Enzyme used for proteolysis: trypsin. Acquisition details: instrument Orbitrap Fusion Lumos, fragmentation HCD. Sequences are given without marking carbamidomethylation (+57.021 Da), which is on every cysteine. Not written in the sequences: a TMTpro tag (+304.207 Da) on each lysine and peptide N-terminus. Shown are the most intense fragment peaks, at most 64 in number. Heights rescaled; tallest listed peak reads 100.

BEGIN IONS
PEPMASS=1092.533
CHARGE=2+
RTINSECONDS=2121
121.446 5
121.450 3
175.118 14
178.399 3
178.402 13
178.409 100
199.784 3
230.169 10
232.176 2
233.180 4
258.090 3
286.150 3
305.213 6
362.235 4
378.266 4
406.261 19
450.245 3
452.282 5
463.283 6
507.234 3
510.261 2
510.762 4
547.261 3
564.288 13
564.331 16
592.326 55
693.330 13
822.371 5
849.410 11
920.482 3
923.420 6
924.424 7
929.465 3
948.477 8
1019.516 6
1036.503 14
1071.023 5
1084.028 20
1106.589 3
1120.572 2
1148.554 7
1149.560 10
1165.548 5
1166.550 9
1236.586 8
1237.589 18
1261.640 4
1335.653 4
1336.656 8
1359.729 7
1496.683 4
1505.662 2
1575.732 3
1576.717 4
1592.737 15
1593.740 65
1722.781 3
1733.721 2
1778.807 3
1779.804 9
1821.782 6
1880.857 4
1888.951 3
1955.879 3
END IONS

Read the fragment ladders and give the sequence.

With a charge of 2+, the precursor at m/z 1092.533 amounts to 2183.051 Da as a neutral molecule.

y-ion series, C-terminus onward, starting at 19.018 (water plus a proton):
y1 175.118: +156.100 = R
y3 450.245: +275.127 = a gap (could be F + Q, in either order)
y4 564.288: +114.043 = N
y5 693.330: +129.042 = E
y6 822.371: +129.041 = E
y7 923.420: +101.049 = T
y8 1036.503: +113.083 = L/I
y9 1165.548: +129.045 = E
y10 1236.586: +71.038 = A
y11 1335.653: +99.067 = V
y13 1592.737: +257.084 = a gap (could be C(+57.02) + P, or E + Q, in either order)
y ion 1778.807: +186.070 = a gap (could be W, or A + D, or E + G, in either order)
Going from the last y ion to the whole peptide (MH+): 405.25 = T with the terminal +304.21

Beginning at a proton (1.007), read the b ions from the N-terminus:
b1 406.261: +405.254 = T with the terminal +304.21
b2 463.283: +57.022 = G
b3 592.326: +129.043 = E
b5 849.410: +257.084 = a gap (could be C(+57.02) + P, or E + Q, in either order)
b6 948.477: +99.067 = V
b7 1019.516: +71.039 = A
b8 1148.554: +129.038 = E
b9 1261.640: +113.086 = L/I

Together the steps give TGE<gap 257.084>VAELTEEN<gap 275.127>R, with each open stretch written as its mass. Each L may be isoleucine.

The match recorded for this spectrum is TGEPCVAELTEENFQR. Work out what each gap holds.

257.084: PC(cam), 257.083 by calculation
275.127: FQ, 275.127 by calculation
Whole peptide: calculated 2183.049 Da, measured 2183.051.

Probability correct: 0.99
Assigned peaks: 175.118 y1, 450.245 y3, 564.288 y4, 693.330 y5, 822.371 y6, 923.420 y7, 1036.503 y8, 1165.548 y9, 1236.586 y10, 1335.653 y11, 1592.737 y13, 1778.807 y15, 406.261 b1, 463.283 b2, 592.326 b3, 849.410 b5, 948.477 b6, 1019.516 b7, 1148.554 b8, 1261.640 b9, 286.150 y2-NH3, 547.261 y4-NH3, 378.266 a1, 564.331 a3, 920.482 a6, 258.090 internal PC, 305.213 tag ion, 924.424 y7 isotope, 1149.560 b8 isotope